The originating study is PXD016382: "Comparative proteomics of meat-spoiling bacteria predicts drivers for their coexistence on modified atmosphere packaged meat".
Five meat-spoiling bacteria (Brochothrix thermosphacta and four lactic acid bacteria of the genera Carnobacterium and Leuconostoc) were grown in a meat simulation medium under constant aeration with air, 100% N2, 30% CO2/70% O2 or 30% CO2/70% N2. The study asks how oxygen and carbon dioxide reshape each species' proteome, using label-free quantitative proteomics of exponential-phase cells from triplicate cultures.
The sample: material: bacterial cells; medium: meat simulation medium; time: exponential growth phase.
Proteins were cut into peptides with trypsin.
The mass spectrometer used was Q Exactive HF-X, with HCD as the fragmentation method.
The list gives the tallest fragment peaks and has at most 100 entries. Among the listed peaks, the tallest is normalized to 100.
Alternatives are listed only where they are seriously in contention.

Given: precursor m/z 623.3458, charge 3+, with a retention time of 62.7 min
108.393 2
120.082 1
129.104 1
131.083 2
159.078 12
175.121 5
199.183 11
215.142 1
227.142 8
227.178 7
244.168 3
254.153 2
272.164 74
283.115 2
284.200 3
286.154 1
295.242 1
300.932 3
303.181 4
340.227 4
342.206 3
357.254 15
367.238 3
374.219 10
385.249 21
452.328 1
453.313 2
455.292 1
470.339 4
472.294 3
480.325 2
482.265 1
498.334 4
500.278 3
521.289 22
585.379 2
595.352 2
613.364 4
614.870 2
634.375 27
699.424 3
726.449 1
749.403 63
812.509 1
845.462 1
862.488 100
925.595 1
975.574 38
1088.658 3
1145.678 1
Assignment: M(+15.99)YEFLDKLINISLPR
ID confidence: fairly confident, 90%
Lower-ranked matches: none found
PTMs: oxidation on M1
Elemental formula: C86H138N20O24S
Calculated mass: 1866.9914 Da
Error: +12.9 ppm
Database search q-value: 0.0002
Protein: Large ribosomal subunit protein uL5 (rplE, A0AB35G0G1)
Position in protein: 97-111
Protein's organism: Leuconostoc gelidum
Order taken from the database: M1-K7, S12-P14
Fragment matches: y1 at 175.121, y4 at 472.294, y6 at 699.424, a2 at 283.115, y5 at 585.379, y8 at 925.595, F immonium at 120.082, y7 at 812.509
Apparently also in the isolation window: TGLILDIFAQR, 2+, precursor 623.87. Ions: b2 at 159.078, b3 at 272.164, y2 at 303.181, y3 at 374.219, b4 at 385.249, b5 at 498.334, y4 at 521.289, b6 at 613.364, y5 at 634.375, b7 at 726.449, y6 at 749.403, y7 at 862.488, y8 at 975.574, y9 at 1088.658, y10 at 1145.678